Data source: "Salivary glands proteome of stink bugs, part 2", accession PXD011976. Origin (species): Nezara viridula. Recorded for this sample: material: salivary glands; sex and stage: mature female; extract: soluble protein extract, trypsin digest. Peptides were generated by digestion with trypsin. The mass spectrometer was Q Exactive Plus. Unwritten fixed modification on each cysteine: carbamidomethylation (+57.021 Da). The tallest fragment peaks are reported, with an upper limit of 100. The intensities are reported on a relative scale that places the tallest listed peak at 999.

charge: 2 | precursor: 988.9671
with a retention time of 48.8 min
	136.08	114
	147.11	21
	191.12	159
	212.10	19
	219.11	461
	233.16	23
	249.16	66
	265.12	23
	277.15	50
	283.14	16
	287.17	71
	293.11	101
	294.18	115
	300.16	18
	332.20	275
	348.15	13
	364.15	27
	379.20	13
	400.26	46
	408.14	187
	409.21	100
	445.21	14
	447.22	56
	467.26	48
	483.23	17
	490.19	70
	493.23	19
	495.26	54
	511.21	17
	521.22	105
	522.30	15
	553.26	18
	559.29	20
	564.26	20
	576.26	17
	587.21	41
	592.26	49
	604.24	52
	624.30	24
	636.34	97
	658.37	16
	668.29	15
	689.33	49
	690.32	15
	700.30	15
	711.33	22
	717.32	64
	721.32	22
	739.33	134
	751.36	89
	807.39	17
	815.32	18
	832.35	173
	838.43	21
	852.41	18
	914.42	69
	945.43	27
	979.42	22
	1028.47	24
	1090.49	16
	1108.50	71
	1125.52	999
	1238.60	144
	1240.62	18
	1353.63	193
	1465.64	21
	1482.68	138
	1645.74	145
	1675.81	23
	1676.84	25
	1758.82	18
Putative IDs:
  AFIYEDLPNYDNIDFK: 0.99
Intensity explained: 81%
Bonds covered: 14 of 15
Species: Nezara viridula
Precursor neutral mass: 1975.920 Da
Ions assigned:
- 136.08: Y immonium
- 147.11: y1
- 191.12: a2
- 212.10: int PN
- 219.11: b2
- 265.12: int YE-CO
- 277.15: y2-NH3
- 293.11: int YE
- 294.18: y2
- 332.20: b3
- 408.14: int YED
- 409.21: y3
- 467.26: a4
- 490.19: int PNYD
- 495.26: b4
- 521.22: int IYED
- 522.30: y4
- 553.26: int FIYE
- 604.24: int PNYDN
- 624.30: b5
- 636.34: y5
- 711.33: a6
- 717.32: int PNYDNI
- 721.32: b6-H2O
- 739.33: b6
- 751.36: y6
- 852.41: b7
- 914.42: y7
- 1028.47: y8
- 1108.50: y9-NH3
- 1125.52: y9
- 1238.60: y10
- 1353.63: y11
- 1465.64: y12-NH3
- 1482.68: y12
- 1645.74: y13
- 1758.82: y14